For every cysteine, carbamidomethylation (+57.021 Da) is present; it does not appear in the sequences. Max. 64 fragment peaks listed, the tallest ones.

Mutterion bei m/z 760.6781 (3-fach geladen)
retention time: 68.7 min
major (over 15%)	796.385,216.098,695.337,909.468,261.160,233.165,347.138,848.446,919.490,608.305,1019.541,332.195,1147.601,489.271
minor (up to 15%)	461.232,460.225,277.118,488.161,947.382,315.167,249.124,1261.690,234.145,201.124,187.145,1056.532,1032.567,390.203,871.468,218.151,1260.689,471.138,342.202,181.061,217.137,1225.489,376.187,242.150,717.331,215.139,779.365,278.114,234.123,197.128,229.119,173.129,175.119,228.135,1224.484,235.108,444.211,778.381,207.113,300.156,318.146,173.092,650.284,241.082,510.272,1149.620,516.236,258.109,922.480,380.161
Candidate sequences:
1. SQMIQEDDYNFITSFENAK [very high, 99%]
Molecular formula: C99H146N24O36S
Calculated mass: 2279.0052 Da
Mass error: +3.2 ppm
Bonds covered: 13 of 18
Residues the ladder does not order: S1-Q2, Q5-E6, Y9-N10, A18-K19
Annotation: 218.151 -> y2 +AK; 332.195 -> y3 +N; 461.232 -> y4 +E; 608.305 -> y5 +F; 695.337 -> y6 +S; 796.385 -> y7 +T; 909.468 -> y8 +I; 1056.532 -> y9 +F; 216.098 -> b2 +SQ; 347.138 -> b3 +M; 460.225 -> b4 +I; 717.331 -> b6 +QE; 947.382 -> b8 +DD; 1224.484 -> b10 +YN; 201.124 -> y2-NH3; 315.167 -> y3-NH3; 444.211 -> y4-NH3; 778.381 -> y7-H2O; 779.365 -> y7-NH3; 187.145 -> int IT-CO; 197.128 -> int IT-H2O; 207.113 -> int SF-CO; 215.139 -> int IT; 235.108 -> int SF; 242.150 -> int IQ; 249.124 -> int FE-CO; 258.109 -> int QE; 277.118 -> int FE; 278.114 -> int YN; 488.161 -> int QEDD; 1225.489 -> b10 M+1
Another precursor seems to contribute: FLIDLASGGTAAAVSK (2+, m/z 760.92): 234.145 -> y2; 261.160 -> b2; 489.271 -> b4; 848.446 -> y10; 919.490 -> y11; 1032.567 -> y12; 1147.601 -> y13; 1260.689 -> y14

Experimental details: The digest was prepared with trypsin. The method of fragmentation was HCD.